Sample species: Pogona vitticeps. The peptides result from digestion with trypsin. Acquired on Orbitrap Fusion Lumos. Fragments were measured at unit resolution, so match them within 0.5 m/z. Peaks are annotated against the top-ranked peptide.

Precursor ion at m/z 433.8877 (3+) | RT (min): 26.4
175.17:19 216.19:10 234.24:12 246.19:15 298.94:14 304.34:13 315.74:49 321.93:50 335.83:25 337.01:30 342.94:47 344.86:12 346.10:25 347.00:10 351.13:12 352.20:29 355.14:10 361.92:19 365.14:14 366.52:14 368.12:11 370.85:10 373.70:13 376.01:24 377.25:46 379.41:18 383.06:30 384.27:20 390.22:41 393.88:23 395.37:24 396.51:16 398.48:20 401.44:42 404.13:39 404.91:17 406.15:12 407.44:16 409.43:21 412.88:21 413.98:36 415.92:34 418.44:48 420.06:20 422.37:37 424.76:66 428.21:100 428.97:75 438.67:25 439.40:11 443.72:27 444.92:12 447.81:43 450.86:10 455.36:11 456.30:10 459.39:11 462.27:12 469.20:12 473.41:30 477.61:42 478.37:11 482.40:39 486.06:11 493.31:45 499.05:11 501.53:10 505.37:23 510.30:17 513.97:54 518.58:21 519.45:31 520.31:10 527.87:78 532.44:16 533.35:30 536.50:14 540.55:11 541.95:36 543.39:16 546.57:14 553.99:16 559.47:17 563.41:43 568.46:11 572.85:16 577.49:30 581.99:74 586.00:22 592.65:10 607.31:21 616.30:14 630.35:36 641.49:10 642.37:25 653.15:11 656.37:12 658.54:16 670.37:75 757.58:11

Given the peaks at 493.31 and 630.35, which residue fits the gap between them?
The two peaks differ by 137.04; this matches histidine (H), residue mass 137.06.

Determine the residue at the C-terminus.
Lysine, i.e. K.

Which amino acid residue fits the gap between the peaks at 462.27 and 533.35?
The spacing comes out at 71.08. That corresponds to alanine (A), residue mass 71.04.

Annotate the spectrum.
246.19 (y2), 315.74 (y5²⁺), 335.83 (b6²⁺), 365.14 (b3), 404.13 (b7²⁺), 428.21 (p-H2O³⁺), 447.81 (b8²⁺), 462.27 (b4), 493.31 (y4), 527.87 (b9²⁺), 533.35 (b5), 546.57 (y9²⁺), 577.49 (b10²⁺), 581.99 (y10²⁺), 630.35 (y5), 670.37 (b6)

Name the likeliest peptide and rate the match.
HARPAHHSC(cam)VK
Match confidence: 0.99

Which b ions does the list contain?
b3, b4, b5, b6, b7, b8, b9 and b10.

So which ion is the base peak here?
The annotation at m/z 428.21 is p-H2O³⁺, which stands for the whole peptide after loss of water.